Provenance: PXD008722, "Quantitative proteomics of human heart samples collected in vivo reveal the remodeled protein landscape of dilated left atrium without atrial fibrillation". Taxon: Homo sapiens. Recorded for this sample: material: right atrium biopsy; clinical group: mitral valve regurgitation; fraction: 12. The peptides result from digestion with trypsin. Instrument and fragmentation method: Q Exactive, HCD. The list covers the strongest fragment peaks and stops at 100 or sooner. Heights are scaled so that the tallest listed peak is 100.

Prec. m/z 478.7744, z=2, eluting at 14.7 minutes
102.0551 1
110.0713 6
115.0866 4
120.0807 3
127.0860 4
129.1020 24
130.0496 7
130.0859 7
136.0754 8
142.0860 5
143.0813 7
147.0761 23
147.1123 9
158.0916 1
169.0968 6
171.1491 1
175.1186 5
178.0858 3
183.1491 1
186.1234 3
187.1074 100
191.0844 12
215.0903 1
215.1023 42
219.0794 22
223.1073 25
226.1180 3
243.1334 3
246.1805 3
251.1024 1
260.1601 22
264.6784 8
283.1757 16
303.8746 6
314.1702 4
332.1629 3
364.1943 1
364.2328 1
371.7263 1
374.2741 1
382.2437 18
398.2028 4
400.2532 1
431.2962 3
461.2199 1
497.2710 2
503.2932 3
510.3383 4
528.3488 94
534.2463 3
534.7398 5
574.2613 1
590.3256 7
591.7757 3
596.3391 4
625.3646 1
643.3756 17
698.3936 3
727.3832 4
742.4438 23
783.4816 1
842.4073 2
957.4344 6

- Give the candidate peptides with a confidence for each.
  #1 DVVDPGKVK (0.99)

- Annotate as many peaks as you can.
  129.1020 y1-H2O+, 130.0859 y1-NH3+, 147.1123 y1+, 186.1234 GK internal, 187.1074 a2+, 215.1023 b2+, 246.1805 y2+, 264.6784 y5++, 283.1757 PGK internal, 314.1702 b3+, 371.7263 y7++, 374.2741 y3+, 382.2437 PGKV internal, 398.2028 DPGK internal, 431.2962 y4+, 528.3488 y5+, 625.3646 y6-H2O+, 643.3756 y6+, 742.4438 y7+

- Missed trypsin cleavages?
  Total missed: 1 (after K7).

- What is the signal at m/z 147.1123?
  Peak at m/z 147.1123, assigned y1+: the last residue (K), charge 1+.